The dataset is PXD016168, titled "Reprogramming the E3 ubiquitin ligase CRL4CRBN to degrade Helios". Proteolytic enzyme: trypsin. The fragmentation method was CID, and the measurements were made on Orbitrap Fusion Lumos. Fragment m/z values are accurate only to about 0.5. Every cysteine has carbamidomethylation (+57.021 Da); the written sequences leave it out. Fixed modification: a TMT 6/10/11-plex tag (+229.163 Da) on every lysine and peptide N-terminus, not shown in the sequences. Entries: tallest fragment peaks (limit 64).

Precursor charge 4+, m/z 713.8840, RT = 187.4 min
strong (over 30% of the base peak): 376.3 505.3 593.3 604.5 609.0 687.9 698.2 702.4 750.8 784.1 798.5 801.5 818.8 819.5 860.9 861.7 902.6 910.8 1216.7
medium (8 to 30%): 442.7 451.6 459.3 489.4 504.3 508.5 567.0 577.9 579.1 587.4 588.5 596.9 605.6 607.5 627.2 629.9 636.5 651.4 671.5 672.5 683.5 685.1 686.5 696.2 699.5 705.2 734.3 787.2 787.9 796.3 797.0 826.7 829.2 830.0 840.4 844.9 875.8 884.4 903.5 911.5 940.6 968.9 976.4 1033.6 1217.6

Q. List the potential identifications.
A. EDIVDTMVFKPSDVM(ox)LVHFR
Posterior probability: 0.99

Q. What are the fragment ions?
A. y_3 (459.3), b_3 (587.4), y_10 2+ (609.0), y_14 3+ (651.4), y_5 (671.5), y_15 3+ (685.1), b_4 (686.5), b_5 (801.5), b_10 2+ (818.8), y_12 2+ (860.9), b_6 (902.6), b_6 M+1 (903.5), y_13 2+ (910.8), b_13 2+ (968.9), y_14 2+ (976.4), b_7 (1033.6), y_10 (1216.7), y_10 M+1 (1217.6)

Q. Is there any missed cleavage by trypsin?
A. Zero missed sites.

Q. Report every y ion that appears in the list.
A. y3, y5, y10, y12, y13, y14 and y15.